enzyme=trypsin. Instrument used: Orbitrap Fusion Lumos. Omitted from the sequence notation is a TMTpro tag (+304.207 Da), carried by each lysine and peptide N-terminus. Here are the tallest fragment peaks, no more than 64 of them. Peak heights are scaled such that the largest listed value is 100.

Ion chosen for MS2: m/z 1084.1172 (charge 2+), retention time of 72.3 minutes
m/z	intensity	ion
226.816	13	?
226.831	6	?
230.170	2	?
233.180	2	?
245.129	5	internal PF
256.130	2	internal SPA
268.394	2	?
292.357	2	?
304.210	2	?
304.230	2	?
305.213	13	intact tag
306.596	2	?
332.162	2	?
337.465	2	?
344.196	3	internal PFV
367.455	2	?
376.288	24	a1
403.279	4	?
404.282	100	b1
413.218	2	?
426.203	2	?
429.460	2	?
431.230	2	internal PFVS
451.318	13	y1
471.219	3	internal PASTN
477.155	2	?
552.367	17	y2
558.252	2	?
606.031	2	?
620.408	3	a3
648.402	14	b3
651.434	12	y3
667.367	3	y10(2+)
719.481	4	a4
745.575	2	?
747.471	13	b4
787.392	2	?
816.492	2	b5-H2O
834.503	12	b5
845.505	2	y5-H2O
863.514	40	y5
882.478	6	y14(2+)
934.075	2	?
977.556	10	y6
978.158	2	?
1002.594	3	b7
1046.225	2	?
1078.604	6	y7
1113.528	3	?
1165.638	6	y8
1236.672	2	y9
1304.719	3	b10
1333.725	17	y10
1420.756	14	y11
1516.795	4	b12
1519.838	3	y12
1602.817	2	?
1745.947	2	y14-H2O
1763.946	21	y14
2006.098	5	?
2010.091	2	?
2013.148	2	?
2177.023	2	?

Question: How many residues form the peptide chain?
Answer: 15 residues in total.

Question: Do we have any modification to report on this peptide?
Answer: Nope.

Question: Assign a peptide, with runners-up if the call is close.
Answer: VPFVSPASTNPDVTK, 0.99